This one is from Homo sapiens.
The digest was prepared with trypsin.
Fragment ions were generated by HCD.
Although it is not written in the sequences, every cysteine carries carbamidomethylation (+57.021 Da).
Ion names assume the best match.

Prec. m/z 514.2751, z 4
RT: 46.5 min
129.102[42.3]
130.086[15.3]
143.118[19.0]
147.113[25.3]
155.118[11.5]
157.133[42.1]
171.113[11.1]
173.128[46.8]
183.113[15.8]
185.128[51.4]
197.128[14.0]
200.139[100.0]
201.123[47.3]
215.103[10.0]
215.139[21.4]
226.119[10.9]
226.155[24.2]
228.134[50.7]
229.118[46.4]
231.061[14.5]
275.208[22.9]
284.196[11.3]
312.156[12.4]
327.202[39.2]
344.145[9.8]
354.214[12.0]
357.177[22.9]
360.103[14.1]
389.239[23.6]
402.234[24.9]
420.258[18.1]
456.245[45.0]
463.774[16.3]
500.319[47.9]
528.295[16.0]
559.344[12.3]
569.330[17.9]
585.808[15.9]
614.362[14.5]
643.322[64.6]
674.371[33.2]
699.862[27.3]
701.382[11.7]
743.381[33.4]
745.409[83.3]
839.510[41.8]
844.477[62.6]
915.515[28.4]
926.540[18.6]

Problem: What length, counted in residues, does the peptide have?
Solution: 18 amino acid residues.

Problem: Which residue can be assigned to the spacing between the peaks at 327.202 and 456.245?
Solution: The gap equals 129.043 and corresponds to glutamate (E), which has a residue mass of 129.043.

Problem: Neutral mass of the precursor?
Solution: The expression (m/z − 1.00728) × 4 evaluates to 2053.071 Da.

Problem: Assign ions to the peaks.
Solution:
147.113	y1
275.208	y2
500.319	y4
614.362	y5
839.510	y7
420.258	y7²⁺
926.540	y8
463.774	y8²⁺
528.295	y9²⁺
585.808	y10²⁺
643.322	y11²⁺
699.862	y12²⁺
743.381	y13²⁺
228.134	b2
327.202	b3
456.245	b4
569.330	b5
129.102	y1-H2O
130.086	y1-NH3
200.139	a2
173.128	IS-CO internal
183.113	IS-H2O internal
201.123	IS internal
226.119	PQ internal
226.155	PK internal
229.118	VE internal
231.061	DD internal
344.145	LDD internal
354.214	PQK internal
360.103	DDE internal

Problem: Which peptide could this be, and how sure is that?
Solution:
1) NLVEISLDDESPKNPQKK (prob. 0.99)

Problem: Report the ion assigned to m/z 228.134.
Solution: The signal at m/z 228.134 corresponds to b2, namely the first 2 residues (NL), charge 1+.

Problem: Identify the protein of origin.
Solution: Acrosomal protein KIAA1210 (KIAA1210, Q9ULL0), residues 328 to 345.

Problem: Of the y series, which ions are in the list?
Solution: y1, y2, y4, y5, y7, y8, y9, y10, y11, y12 and y13.

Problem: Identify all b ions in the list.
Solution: b2, b3, b4 and b5.